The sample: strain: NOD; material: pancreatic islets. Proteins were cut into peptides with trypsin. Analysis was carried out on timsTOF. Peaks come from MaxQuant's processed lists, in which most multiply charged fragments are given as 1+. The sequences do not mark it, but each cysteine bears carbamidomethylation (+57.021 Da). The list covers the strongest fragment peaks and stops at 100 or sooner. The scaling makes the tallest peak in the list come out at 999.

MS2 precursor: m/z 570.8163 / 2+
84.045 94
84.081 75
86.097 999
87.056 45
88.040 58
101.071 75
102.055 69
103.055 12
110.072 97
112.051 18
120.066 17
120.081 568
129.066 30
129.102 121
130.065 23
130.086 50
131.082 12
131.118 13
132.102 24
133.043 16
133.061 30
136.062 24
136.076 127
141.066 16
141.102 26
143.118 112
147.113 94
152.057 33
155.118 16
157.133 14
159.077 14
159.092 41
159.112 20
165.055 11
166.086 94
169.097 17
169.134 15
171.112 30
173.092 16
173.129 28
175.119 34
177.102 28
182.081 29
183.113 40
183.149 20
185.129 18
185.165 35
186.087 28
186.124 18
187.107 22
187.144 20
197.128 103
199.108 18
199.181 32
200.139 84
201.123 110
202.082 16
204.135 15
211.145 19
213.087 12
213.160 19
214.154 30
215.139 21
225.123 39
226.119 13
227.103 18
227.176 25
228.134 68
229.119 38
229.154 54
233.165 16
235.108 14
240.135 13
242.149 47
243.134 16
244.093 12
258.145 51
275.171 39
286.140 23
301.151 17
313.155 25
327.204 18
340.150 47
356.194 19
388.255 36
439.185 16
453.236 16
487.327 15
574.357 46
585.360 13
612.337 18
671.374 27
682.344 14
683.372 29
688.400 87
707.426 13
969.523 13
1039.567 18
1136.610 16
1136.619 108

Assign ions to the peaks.
y1 (147.113); y2 (275.171); y3 (388.255); y4 (487.327); y5 (574.357); y6 (688.400); b2 (225.123); b3 (340.150); b4 (453.236); y1-H2O (129.102); y1-NH3 (130.086); y2-NH3 (258.145); y6-NH3 (671.374); a1 (84.045); a2 (197.128); internal-NSV (301.151); Imm-K-NH3 (84.081); Imm-L/I (86.097); Imm-N (87.056); Imm-D (88.040); Imm-Q (101.071)

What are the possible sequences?
(-17.03)-QIDLNSVLQK - 0.99

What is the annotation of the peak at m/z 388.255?
You are looking at y3 at m/z 388.255, which corresponds to the last 3 residues (LQK), charge 1+.

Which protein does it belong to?
Ribonuclease T2-B (Rnaset2b, C0HKG6), residues 148 to 157.